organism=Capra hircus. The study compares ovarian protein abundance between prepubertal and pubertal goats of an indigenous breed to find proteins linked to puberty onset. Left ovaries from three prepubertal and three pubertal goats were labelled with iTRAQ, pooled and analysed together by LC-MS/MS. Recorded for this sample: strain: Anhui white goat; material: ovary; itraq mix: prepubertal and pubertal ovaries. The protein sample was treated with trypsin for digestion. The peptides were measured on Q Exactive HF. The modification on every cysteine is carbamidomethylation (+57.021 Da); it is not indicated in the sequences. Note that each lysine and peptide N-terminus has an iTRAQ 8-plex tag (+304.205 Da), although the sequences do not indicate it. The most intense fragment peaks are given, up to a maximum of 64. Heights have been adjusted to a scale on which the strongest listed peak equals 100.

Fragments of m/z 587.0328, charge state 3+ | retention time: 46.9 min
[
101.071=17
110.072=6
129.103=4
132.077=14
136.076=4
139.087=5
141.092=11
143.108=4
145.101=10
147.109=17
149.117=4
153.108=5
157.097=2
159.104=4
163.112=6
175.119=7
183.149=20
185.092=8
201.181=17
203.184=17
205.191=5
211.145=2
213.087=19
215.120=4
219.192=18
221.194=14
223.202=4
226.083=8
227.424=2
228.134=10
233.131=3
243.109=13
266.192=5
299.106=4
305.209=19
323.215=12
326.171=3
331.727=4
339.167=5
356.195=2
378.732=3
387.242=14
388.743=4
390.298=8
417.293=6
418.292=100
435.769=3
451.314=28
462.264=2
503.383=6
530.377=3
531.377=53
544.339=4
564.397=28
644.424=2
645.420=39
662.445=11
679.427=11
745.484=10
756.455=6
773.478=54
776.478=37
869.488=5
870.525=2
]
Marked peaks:
451.314 y1
564.397 y2
679.427 y3
776.478 y4
388.743 y4++
418.292 b1
531.377 b2
645.420 b3
773.478 b4
870.525 b5
756.455 b4-NH3
390.298 a1
503.383 a2
745.484 a4
183.149 PL-CO internal
185.092 PD-CO internal
211.145 PL internal
213.087 PD internal
228.134 IN internal
243.109 NQ internal
326.171 LPD internal
101.071 Imm-Q
305.209 intact tag
Peptide: LINQPLPDLK (confidence 99%)
Modifications: only the fixed ones
Chemical formula: C67[13C]14H139N19[15N]2O21
Calculated monoisotopic mass: 1758.0865 Da
Precursor error: -5.6 ppm
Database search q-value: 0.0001
Protein: Microtubule-associated protein (MAP2, A0A8C2N6E3)
Protein positions: 1812-1821
Species: Capra hircus
Measured neutral mass: 1758.077 Da
Order not fixed by the main ion series: none